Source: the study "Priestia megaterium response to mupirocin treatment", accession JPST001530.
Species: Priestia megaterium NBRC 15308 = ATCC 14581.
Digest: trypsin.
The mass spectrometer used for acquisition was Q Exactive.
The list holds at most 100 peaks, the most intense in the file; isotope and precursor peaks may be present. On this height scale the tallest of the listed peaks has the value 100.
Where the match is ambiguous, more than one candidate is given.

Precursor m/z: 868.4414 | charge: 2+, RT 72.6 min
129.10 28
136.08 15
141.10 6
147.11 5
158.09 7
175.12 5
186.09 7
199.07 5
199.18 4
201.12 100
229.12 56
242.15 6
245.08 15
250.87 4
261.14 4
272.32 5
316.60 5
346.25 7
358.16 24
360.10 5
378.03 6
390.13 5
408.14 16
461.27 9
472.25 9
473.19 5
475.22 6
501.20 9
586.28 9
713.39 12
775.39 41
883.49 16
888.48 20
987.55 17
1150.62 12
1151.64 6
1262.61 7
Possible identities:
- DILDEYVIGQEDAKK (confidence 0.99)
Modifications: none; Elemental formula: C76H122N18O28; Calculated monoisotopic mass: 1734.8676 Da; Explained intensity: 77%; Backbone bonds with an ion: 8 of 14; Protein match: ATP-dependent Clp protease ATP-binding subunit ClpX (clpX, A0A0B6AP09); Taxon: Priestia megaterium; Observed mass: 1734.868 Da
Marked peaks: 147.11: y1, 346.25: y3, 461.27: y4, 775.39: y7, 888.48: y8, 987.55: y9, 1150.62: y10, 229.12: b2, 586.28: b5, 129.10: y1-H2O, 1262.61: y11-NH3, 201.12: a2, 158.09: int GQ-CO, 186.09: int GQ, 245.08: int DE, 358.16: int LDE, 390.13: int DEY-H2O, 408.14: int DEY, 136.08: immonium Y